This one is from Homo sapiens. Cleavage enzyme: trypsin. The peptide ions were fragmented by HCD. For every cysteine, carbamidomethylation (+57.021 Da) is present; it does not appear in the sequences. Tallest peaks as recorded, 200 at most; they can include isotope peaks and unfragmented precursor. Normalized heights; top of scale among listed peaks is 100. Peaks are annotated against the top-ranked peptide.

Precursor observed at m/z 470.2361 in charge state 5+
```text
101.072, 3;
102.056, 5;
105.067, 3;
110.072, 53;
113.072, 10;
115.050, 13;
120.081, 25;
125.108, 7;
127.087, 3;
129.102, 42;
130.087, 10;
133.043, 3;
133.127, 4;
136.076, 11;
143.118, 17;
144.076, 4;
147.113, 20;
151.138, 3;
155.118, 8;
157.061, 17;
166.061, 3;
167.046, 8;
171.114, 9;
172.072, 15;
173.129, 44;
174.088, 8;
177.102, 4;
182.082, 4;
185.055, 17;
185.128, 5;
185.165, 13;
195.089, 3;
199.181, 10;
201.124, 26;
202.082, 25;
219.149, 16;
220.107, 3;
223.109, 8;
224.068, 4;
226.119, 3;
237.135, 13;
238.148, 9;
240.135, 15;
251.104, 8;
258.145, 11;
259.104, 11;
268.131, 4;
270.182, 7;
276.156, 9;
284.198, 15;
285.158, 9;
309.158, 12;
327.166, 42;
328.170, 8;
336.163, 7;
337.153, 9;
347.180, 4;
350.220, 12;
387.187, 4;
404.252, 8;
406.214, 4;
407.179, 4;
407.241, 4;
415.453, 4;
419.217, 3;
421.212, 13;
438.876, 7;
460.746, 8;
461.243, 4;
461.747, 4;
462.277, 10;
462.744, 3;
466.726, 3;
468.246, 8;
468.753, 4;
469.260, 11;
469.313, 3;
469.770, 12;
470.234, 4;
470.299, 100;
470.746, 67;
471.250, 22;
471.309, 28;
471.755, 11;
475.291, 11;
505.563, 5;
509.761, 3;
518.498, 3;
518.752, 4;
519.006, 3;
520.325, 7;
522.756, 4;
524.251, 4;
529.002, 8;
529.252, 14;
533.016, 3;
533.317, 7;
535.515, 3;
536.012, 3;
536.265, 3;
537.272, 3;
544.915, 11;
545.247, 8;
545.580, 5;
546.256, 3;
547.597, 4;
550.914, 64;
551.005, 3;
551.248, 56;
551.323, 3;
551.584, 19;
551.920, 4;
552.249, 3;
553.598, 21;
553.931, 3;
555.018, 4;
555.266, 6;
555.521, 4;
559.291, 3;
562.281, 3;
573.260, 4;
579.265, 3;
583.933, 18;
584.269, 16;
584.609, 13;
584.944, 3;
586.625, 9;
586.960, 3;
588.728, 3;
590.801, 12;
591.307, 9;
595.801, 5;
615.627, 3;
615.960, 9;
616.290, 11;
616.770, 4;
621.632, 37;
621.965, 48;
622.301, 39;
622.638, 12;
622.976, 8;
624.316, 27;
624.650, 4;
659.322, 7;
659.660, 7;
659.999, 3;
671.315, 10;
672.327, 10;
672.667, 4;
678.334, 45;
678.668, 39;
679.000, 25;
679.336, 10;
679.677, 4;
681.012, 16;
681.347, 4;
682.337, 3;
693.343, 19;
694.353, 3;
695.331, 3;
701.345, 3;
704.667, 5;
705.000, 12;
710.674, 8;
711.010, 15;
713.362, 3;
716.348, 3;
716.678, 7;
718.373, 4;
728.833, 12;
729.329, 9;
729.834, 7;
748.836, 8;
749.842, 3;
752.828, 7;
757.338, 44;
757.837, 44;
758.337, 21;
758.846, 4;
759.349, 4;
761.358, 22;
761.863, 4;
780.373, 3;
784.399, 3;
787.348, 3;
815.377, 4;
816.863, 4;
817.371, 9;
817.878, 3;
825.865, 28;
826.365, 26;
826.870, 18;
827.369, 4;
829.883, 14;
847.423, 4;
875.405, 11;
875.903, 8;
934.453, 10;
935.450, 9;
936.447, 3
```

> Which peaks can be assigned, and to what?
101.072 = imm(Q); 102.056 = imm(E); 110.072 = imm(H); 129.102 = y1-H2O; 130.087 = y1-NH3; 133.043 = imm(C(cam)); 147.113 = y1; 173.129 = a2; 201.124 = b2; 238.148 = y4++; 258.145 = y2-H2O; 259.104 = internal SNG; 276.156 = y2; 284.198 = internal GLL; 285.158 = internal NGL; 350.220 = internal LVH; 404.252 = y3; 407.241 = internal LVHG; 468.246 = b5-NH3; 470.234 = prec^5; 475.291 = y4; 536.265 = y9++; 550.914 = y14+++; 551.248 = y14+++ isotope; 551.584 = y14+++ 2nd isotope; 551.920 = y14+++ 3rd isotope; 583.933 = y15+++; 584.269 = y15+++ isotope; 584.609 = y15+++ 2nd isotope; 584.944 = y15+++ 3rd isotope; 621.632 = y16+++; 621.965 = y16+++ isotope; 622.301 = y16+++ 2nd isotope; 622.638 = y16+++ 3rd isotope; 659.322 = y17+++; 659.660 = y17+++ isotope; 659.999 = y17+++ 2nd isotope; 678.334 = y18+++; 678.668 = y18+++ isotope; 679.000 = y18+++ 2nd isotope; 679.336 = y18+++ 3rd isotope; 701.345 = y6-NH3; 716.348 = y19+++; 716.678 = y19+++ isotope; 718.373 = y6; 728.833 = y12++; 729.329 = y12++ isotope; 729.834 = y12++ 2nd isotope; 748.836 = y13-NH3++; 757.338 = y13++; 757.837 = y13++ isotope; 758.337 = y13++ 2nd isotope; 758.846 = y13++ 3rd isotope; 816.863 = y14-H2O++; 825.865 = y14++; 826.365 = y14++ isotope; 826.870 = y14++ 2nd isotope; 827.369 = y14++ 3rd isotope; 847.423 = y7; 875.405 = y15++; 875.903 = y15++ isotope; 934.453 = y8; 935.450 = y8 isotope; 936.447 = y8 2nd isotope

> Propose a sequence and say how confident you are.
1) LSNGLLVHGPQCHSENEAKEK	0.99

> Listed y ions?
y1, y2, y3, y4, y6, y7, y8, y9, y12, y13, y14, y15, y16, y17, y18 and y19.

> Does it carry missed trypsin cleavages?
Uncut after K19; total 1.

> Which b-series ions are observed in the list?
b2.